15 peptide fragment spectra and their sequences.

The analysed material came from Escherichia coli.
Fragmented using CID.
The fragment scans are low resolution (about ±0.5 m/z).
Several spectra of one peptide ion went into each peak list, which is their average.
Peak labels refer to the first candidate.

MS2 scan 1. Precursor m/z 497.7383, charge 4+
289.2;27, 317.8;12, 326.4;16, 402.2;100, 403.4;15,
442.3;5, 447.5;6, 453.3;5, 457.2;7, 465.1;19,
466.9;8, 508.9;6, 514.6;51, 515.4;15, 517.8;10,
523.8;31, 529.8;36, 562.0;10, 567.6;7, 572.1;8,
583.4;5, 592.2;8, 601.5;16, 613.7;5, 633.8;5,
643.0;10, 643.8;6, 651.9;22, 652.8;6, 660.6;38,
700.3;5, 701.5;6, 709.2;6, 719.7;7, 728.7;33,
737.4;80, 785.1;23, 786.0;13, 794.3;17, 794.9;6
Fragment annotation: 289.2 (y2), 402.2 (y3), 403.4 (y3 isotope), 514.6 (b9(2+)), 529.8 (b15(3+) or y10-18(2+)), 583.4 (b5-18), 601.5 (b11(2+) or b5), 643.0 (b12-18(2+)), 651.9 (b12(2+)), 737.4 (b14(2+)), 785.1 (b15-18(2+)), 794.3 (b15(2+))
Top hit: DDKEISSHDSSTNGLINR - very likely, 90%
Mods: none | Cleavages seen: 5 of 17 | Protein's organism: Escherichia coli

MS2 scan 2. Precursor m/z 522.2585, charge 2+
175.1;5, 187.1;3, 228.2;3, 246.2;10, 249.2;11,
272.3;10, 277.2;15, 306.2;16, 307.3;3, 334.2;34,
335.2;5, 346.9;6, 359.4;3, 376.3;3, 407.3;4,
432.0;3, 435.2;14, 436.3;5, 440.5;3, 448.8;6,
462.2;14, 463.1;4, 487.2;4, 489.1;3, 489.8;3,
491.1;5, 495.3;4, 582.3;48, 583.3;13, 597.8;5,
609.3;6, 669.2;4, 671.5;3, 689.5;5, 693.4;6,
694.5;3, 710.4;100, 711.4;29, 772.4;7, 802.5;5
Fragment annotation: 175.1 (y1), 272.3 (y2), 306.2 (a2), 334.2 (b2), 435.2 (y3), 436.3 (y3 isotope), 448.8 (y6(2+)), 462.2 (b3), 463.1 (b3 isotope), 582.3 (y4), 583.3 (y4 isotope), 609.3 (b4), 693.4 (y5-17), 694.5 (y5-17 isotope), 710.4 (y5), 711.4 (y5 isotope), 772.4 (b5)
Top hit: FWQFYPR - near certain, 99%
Mods: none | Cleavages seen: 6 of 6 | Protein's organism: Escherichia coli

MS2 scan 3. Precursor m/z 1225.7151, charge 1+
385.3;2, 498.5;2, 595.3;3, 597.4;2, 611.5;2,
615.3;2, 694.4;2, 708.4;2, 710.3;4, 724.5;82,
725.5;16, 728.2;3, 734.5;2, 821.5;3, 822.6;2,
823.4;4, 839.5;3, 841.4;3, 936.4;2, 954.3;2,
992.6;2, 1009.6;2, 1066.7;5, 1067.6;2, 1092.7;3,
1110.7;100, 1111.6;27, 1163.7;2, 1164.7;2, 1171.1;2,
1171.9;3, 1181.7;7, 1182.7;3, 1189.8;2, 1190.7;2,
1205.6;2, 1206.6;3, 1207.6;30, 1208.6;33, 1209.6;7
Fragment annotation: 710.3 (b7-18), 724.5 (y6), 725.5 (y6 isotope), 823.4 (b8-18), 839.5 (y7), 841.4 (b8), 1009.6 (y9), 1110.7 (y10), 1111.6 (y10 isotope), 1207.6 (precursor-18), 1208.6 (precursor-17)
Top hit: DTIGDIIILPR - near certain, 99%
Mods: none | Cleavages seen: 5 of 10 | Protein's organism: Escherichia coli

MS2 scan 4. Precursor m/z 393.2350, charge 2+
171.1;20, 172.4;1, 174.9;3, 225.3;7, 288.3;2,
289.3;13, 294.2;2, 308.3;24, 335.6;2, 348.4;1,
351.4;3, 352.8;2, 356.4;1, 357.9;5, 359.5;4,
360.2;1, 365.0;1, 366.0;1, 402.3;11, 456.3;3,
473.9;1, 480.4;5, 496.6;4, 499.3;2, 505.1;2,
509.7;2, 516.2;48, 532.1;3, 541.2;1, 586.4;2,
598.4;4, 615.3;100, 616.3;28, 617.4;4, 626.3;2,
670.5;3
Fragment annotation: 171.1 (b2), 174.9 (y1), 289.3 (y2), 308.3 (y5(2+)), 357.9 (y6(2+)), 402.3 (y3), 480.4 (b5-17), 516.2 (y4), 598.4 (y5-17), 615.3 (y5), 616.3 (y5 isotope)
Top hit: AVVNLNR - near certain, 99%
Mods: none | Cleavages seen: 6 of 6 | Protein's organism: Escherichia coli

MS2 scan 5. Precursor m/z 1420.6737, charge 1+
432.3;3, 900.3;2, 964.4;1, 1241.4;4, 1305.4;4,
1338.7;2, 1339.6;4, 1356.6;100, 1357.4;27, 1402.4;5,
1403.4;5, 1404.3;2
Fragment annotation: 432.3 (y4), 964.4 (y9)
Top hit: DVLEAM[Oxidation]QADSGIR - very likely, 90%
Mods: oxidation on M6 | Cleavages seen: 2 of 12 | Protein's organism: Escherichia coli

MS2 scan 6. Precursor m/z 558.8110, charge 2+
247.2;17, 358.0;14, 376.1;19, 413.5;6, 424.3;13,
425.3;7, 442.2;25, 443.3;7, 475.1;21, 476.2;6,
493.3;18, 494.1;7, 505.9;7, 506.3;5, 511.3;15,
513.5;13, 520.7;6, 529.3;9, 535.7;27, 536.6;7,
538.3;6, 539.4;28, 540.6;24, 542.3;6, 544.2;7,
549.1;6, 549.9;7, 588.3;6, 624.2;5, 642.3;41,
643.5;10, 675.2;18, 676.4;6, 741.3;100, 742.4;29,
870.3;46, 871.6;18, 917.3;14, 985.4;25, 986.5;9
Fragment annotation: 247.2 (y2), 358.0 (y3-18), 376.1 (y3), 442.2 (b4), 443.3 (b4 isotope), 475.1 (y4), 476.2 (y4 isotope), 493.3 (b9(2+)), 529.3 (b5), 549.9 (precursor-18(2+)), 588.3 (y5), 624.2 (b6-18), 642.3 (b6), 675.2 (y6), 741.3 (b7), 742.4 (b7 isotope), 870.3 (b8), 917.3 (y8), 985.4 (b9), 986.5 (b9 isotope)
Top hit: AKLESLVEDL - near certain, 99%
Mods: none | Cleavages seen: 7 of 9 | Protein's organism: Escherichia coli

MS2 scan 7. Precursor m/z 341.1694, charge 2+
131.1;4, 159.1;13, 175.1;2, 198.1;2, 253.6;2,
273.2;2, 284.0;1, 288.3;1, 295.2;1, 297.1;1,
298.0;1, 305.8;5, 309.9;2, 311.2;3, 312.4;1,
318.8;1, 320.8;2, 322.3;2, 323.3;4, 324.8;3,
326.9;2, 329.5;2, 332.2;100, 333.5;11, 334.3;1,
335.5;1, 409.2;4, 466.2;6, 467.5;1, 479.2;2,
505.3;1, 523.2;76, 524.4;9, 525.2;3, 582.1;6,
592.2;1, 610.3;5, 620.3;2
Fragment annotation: 131.1 (a2), 159.1 (b2), 305.8 (y6(2+)), 332.2 (precursor-18(2+)), 409.2 (y3), 466.2 (y4), 479.2 (a6), 523.2 (y5), 610.3 (y6)
Top hit: ASGGSFR - near certain, 99%
Mods: none | Cleavages seen: 4 of 6 | Protein's organism: Escherichia coli

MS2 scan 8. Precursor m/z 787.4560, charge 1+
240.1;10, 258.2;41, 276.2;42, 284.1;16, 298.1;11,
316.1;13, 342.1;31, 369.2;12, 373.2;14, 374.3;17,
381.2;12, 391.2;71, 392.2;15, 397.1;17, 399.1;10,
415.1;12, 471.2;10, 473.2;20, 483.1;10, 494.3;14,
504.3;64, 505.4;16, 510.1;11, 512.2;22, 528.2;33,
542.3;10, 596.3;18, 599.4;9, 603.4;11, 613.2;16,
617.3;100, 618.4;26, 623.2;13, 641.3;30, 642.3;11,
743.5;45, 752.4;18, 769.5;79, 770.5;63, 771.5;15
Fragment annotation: 276.2 (y2), 284.1 (b3), 369.2 (a4), 391.2 (y3), 392.2 (y3 isotope), 397.1 (b4), 494.3 (b5-18), 504.3 (y4), 505.4 (y4 isotope), 512.2 (b5), 617.3 (y5), 618.4 (y5 isotope), 623.2 (b6-18), 641.3 (b6), 642.3 (b6 isotope), 769.5 (precursor-18)
Top hit: AVLLDEK - near certain, 99%
Mods: none | Cleavages seen: 5 of 6 | Protein's organism: Escherichia coli

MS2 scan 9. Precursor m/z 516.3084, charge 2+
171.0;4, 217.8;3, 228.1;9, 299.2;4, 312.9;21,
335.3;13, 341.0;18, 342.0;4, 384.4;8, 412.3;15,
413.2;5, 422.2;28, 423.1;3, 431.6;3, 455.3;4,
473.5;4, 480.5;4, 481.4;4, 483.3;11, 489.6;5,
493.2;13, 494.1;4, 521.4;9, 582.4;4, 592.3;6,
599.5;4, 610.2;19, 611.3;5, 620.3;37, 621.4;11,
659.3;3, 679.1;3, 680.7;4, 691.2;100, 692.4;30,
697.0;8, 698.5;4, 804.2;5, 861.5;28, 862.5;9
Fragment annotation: 171.0 (b2), 228.1 (b3), 335.3 (y3), 341.0 (b4), 412.3 (b5), 413.2 (b5 isotope), 422.2 (y4), 423.1 (y4 isotope), 483.3 (a6), 493.2 (b6-18), 494.1 (b6-18 isotope), 521.4 (y5), 582.4 (a7), 592.3 (b7-18), 610.2 (b7), 611.3 (b7 isotope), 620.3 (y6), 621.4 (y6 isotope), 691.2 (y7), 861.5 (y9), 862.5 (y9 isotope)
Top hit: GLGIAVVSTSK - near certain, 99%
Mods: none | Cleavages seen: 7 of 10 | Protein's organism: Escherichia coli

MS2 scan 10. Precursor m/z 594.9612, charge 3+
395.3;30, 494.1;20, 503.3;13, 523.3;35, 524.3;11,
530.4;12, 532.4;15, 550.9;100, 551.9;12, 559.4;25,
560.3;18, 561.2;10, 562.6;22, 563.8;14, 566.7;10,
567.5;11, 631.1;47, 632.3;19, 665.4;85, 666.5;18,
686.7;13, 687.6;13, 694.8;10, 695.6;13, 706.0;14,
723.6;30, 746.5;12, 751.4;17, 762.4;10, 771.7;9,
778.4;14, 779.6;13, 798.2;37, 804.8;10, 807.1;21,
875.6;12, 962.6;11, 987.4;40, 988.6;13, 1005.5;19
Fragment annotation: 395.3 (y3), 503.3 (b10(2+)), 523.3 (y4), 524.3 (y4 isotope), 550.9 (b11-18(2+)), 631.1 (b13(2+)), 665.4 (y6), 666.5 (y6 isotope), 694.8 (b14(2+)), 723.6 (b15(2+)), 746.5 (b7), 771.7 (y14(2+)), 778.4 (y7), 807.1 (y15(2+)), 1005.5 (b10)
Top hit: AVAIDM[Oxidation]ESATIAAQGYR - very likely, 90%
Mods: oxidation on M6 | Cleavages seen: 8 of 16 | Protein's organism: Escherichia coli

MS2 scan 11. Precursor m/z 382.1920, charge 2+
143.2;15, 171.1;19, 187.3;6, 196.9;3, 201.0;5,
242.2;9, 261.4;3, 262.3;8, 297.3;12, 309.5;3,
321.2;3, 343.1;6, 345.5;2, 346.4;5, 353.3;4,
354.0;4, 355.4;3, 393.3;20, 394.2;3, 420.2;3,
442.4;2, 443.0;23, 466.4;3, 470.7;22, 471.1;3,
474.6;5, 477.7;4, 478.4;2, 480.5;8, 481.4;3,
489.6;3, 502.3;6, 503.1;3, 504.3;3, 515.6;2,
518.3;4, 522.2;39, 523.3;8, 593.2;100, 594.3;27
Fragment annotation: 143.2 (a2), 171.1 (b2), 242.2 (b3), 262.3 (y2), 297.3 (y5(2+)), 353.3 (b4-18), 393.3 (y3), 394.2 (y3 isotope), 502.3 (b5), 503.1 (b5 isotope), 504.3 (y4-18), 522.2 (y4), 523.3 (y4 isotope), 593.2 (y5), 594.3 (y5 isotope)
Top hit: GLAEMSR - near certain, 99%
Mods: none | Cleavages seen: 4 of 6 | Protein's organism: Escherichia coli

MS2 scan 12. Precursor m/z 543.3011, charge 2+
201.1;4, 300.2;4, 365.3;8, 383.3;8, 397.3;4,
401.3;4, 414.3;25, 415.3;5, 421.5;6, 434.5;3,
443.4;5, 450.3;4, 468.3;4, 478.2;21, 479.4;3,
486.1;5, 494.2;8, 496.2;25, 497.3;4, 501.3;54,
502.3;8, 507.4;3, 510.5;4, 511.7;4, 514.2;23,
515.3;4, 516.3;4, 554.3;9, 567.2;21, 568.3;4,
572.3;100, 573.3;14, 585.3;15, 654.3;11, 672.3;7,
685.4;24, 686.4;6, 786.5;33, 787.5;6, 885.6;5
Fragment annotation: 201.1 (b2), 383.3 (b4-18), 397.3 (y4-17), 401.3 (b4), 414.3 (y4), 415.3 (y4 isotope), 443.4 (y9(2+)), 496.2 (b5-18), 497.3 (b5-18 isotope), 501.3 (y5), 502.3 (y5 isotope), 514.2 (b5), 515.3 (b5 isotope), 554.3 (y6-18), 567.2 (b6-18), 568.3 (b6-18 isotope), 572.3 (y6), 573.3 (y6 isotope), 585.3 (b6), 654.3 (b7-18), 672.3 (b7), 685.4 (y7), 686.4 (y7 isotope), 786.5 (y8), 787.5 (y8 isotope), 885.6 (y9)
Top hit: EAVTLASPAAR - near certain, 99%
Mods: none | Cleavages seen: 6 of 10 | Protein's organism: Escherichia coli

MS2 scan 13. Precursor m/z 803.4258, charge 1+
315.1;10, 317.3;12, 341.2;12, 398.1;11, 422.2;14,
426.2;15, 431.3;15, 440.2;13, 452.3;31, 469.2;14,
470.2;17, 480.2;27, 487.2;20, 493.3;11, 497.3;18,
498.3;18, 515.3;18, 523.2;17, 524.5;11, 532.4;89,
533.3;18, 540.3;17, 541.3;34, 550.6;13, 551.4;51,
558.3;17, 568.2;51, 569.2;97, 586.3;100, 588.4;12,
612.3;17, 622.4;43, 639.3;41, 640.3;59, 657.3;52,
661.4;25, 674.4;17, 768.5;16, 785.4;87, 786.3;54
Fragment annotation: 317.3 (y3), 431.3 (y4), 469.2 (b5-18), 487.2 (b5), 515.3 (y5-17), 532.4 (y5), 533.3 (y5 isotope), 558.3 (a6), 568.2 (b6-18), 586.3 (b6), 639.3 (b7-18), 657.3 (b7), 661.4 (y6), 785.4 (precursor-18)
Top hit: AAETNVAK - near certain, 99%
Mods: none | Cleavages seen: 6 of 7 | Protein's organism: Escherichia coli

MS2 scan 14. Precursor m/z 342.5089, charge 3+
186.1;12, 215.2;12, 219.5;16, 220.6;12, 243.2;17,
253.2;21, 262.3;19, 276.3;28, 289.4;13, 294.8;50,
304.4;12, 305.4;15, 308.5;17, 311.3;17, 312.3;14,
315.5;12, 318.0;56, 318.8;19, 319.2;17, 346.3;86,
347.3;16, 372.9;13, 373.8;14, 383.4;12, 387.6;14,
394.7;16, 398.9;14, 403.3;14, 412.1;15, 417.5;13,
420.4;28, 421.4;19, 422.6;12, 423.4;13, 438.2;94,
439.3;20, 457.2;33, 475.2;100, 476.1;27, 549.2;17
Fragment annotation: 186.1 (b2), 276.3 (b5(2+)), 294.8 (y5(2+)), 346.3 (y3), 438.2 (b4), 439.3 (b4 isotope), 475.2 (y4), 476.1 (y4 isotope)
Top hit: GKHDIEGNR - near certain, 98%
Mods: none | Cleavages seen: 4 of 8 | Protein's organism: Escherichia coli

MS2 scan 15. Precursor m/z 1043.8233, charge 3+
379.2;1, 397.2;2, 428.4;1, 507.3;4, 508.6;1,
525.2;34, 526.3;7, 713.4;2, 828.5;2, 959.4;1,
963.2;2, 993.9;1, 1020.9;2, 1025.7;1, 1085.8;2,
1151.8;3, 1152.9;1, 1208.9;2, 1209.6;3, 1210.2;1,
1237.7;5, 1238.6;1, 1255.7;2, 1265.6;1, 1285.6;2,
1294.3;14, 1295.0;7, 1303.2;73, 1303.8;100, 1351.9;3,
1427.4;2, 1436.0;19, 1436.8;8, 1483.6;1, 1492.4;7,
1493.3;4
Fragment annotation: 507.3 (y5-18), 525.2 (y5), 526.3 (y5 isotope), 713.4 (y7), 828.5 (y8), 963.2 (b17(2+)), 1085.8 (b19(2+)), 1151.8 (b20(2+)), 1237.7 (b22(2+)), 1294.3 (b23-18(2+)), 1303.2 (b23(2+)), 1351.9 (b24(2+)), 1436.0 (b26(2+)), 1492.4 (b27(2+))
Top hit: FVC[Carbamidomethyl]VDPHDIPQVAFIDADMMDGMPPALK - very likely, 90%
Mods: carbamidomethylation on C3 | Cleavages seen: 9 of 27 | Protein's organism: Escherichia coli